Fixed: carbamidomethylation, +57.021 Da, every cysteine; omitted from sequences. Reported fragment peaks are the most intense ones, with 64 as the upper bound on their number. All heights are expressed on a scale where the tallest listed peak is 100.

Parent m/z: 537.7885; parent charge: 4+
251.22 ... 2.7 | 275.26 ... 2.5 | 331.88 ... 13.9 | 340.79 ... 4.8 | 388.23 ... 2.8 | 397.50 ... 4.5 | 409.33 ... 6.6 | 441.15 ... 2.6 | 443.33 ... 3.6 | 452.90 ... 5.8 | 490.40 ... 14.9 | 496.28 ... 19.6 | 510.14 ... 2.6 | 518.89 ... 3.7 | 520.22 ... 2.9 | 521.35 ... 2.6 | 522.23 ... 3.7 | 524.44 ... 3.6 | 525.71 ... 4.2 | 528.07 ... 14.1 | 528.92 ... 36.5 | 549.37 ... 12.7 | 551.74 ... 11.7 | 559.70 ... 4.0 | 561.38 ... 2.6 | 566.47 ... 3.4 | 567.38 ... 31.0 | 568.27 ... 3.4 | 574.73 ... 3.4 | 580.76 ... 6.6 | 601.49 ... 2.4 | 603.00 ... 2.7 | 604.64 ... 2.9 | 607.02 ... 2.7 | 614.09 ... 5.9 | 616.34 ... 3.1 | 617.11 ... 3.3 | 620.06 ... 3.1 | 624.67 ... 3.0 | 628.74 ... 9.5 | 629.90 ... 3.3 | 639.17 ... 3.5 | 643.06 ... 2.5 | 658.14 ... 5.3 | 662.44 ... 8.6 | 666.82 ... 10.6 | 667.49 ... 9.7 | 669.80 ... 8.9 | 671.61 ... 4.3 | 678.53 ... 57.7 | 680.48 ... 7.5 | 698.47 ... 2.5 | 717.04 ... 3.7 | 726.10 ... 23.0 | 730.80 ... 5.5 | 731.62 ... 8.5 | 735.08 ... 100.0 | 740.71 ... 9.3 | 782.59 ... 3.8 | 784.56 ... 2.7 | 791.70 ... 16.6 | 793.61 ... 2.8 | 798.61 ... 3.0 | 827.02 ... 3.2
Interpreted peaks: 409.33 -> y3, 443.33 -> b4, 490.40 -> b13(3+), 496.28 -> y4, 528.07 -> b14(3+), 549.37 -> y5-H2O, 551.74 -> b15(3+), 567.38 -> y5, 568.27 -> y5 13C, 662.44 -> y6-H2O, 678.53 -> b12(2+), 680.48 -> y6, 726.10 -> b13-H2O(2+), 735.08 -> b13(2+), 791.70 -> b14(2+), 793.61 -> y7, 798.61 -> b7
Leading candidate: EKANELLKDNAELIASFSR [secure]
Elemental formula: C93H154N26O32
Calculated monoisotopic mass: 2147.1222 Da
Matched intensity: 58%
Backbone bonds with an ion: 7 of 18
Protein: Fructose-bisphosphate aldolase class 1 (fda, A6QK93)
Protein positions: 244-262
Observed mass: 2147.125 Da
Order not shown by the fragments: E1-N4, E5-L7, K8-E12, F17-R19

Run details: The sample is from Staphylococcus aureus subsp. aureus str. Newman. Digested with trypsin. Fragmentation method: CID. The fragment scans are low resolution (about ±0.5 m/z).